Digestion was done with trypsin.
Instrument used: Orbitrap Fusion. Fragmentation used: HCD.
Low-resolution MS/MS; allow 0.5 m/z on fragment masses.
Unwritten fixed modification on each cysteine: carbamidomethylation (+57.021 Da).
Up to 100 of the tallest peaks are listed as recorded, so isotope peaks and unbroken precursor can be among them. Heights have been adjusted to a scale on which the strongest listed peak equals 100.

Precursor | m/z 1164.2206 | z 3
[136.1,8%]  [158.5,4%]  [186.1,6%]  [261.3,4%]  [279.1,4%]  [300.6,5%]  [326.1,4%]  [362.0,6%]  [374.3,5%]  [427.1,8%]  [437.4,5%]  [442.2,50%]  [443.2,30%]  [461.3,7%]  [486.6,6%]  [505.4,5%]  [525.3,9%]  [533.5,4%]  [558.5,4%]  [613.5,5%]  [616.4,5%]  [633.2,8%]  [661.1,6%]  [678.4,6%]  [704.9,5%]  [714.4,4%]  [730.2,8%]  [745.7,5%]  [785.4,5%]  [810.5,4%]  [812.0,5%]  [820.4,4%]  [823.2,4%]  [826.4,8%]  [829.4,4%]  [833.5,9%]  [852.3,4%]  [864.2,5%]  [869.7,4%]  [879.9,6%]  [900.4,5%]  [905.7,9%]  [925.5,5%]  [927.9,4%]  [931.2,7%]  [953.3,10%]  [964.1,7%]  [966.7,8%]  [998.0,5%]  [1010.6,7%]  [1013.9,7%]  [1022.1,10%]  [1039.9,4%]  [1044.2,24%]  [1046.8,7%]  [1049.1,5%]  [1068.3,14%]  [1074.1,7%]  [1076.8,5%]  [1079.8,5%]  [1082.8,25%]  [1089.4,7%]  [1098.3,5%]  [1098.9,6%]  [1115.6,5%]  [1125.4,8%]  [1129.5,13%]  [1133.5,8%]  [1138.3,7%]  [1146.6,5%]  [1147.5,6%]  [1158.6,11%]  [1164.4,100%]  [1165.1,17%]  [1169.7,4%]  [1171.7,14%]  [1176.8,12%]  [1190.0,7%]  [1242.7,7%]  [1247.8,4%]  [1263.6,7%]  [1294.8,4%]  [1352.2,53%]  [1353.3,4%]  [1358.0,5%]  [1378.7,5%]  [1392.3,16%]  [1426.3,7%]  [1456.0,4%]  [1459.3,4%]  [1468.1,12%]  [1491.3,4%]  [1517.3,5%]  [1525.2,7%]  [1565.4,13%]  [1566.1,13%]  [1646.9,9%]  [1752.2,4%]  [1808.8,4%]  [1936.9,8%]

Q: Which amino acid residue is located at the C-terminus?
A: Arginine, i.e. R.

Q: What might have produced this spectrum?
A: TPYPVDDPNIDEPRGPGSEPDYLPGGPTDPGIR (99%)

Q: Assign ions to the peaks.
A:
- y(26)^2, 1352.2
- y(4), 442.2
- y(30)^3, 1044.2
- y(21)^2, 1068.3
- b(28)^2, 1468.1
- precursor-18^3, 1158.6
- y(31)^2, 1646.9
- y(10), 966.7
- immonium Y, 136.1
- b(21)^2, 1125.4
- y(12), 1242.7
- b(23)^2, 1263.6
- y(23)^2, 1190.0
- b(29)^2, 1525.2
- y(11), 1079.8
- y(31)^3, 1098.3
- y(5)^2, 279.1
- y(9)-17, 852.3
- y(25)-18^2, 1294.8

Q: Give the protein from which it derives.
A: Uncharacterized protein (KEC54_04410, A0A1P8QK80), residues 40 to 72.

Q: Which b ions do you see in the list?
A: b21, b23, b28 and b29.

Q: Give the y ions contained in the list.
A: y4, y5, y10, y11, y12, y21, y23, y26, y30 and y31.